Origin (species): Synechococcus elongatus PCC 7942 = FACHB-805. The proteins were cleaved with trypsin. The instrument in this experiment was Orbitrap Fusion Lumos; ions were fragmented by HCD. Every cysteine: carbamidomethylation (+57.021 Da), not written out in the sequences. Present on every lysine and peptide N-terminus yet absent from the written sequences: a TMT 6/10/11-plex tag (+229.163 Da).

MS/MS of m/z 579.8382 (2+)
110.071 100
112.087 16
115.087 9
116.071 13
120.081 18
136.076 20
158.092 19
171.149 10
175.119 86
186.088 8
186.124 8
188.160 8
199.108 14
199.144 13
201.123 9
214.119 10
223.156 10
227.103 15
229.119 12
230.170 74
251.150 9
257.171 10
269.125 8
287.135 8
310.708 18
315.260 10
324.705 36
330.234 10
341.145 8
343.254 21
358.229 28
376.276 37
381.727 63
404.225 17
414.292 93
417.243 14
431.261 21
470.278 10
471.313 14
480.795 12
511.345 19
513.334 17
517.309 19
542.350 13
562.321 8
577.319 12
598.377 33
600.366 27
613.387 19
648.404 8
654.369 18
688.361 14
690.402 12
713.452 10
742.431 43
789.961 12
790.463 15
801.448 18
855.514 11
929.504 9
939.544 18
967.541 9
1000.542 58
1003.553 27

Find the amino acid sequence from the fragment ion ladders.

The precursor ion (m/z 579.8382, charge 2+) has a neutral mass of 1157.662 Da.

Here is the y series, read from the C-terminus and starting from water plus a proton (19.018):
y1 175.119: +156.101 = R
y3 417.243: +242.124 = possibly E + L/I
y ion 688.361: +271.118 = possibly D + R
y ion 801.448: +113.087 = L/I
Step from the last y ion to MH+: 357.22 = Q with the terminal +229.16

Beginning at a proton (1.007), read the b ions from the N-terminus:
b1 358.229: +357.222 = Q with the terminal +229.16
b2 471.313: +113.084 = L/I
b3 542.350: +71.037 = A
b4 613.387: +71.037 = A
b5 742.431: +129.044 = E
b6 855.514: +113.083 = L/I
Final b -> MH+ less water: 285.14 = possibly E + R, or V + W

From b 855.514, y 175.119 and the neutral mass: 129.04 = E

The matched peptide reads QIAAELER and has a calculated mass of 1157.661 Da. The steps do not tell L from I, so the letters chosen there are not shown by the ladders.

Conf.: firm
Annotation: {"112.087": "R-NH3 immonium", "158.092": "y1-NH3", "175.119": "y1", "230.170": "cleaved tag", "287.135": "y2-NH3", "330.234": "a1", "358.229": "b1", "417.243": "y3", "471.313": "b2", "542.350": "b3", "613.387": "b4", "688.361": "y6", "742.431": "b5", "801.448": "y7", "855.514": "b6"}
Looks chimeric with: LAPHNVVVEGQPELSHK (4+, m/z 578.83): y1 376.276, b2 414.292, b3 511.345, y2 513.334, y3 600.366, b4 648.404, y4 713.452, y6 939.544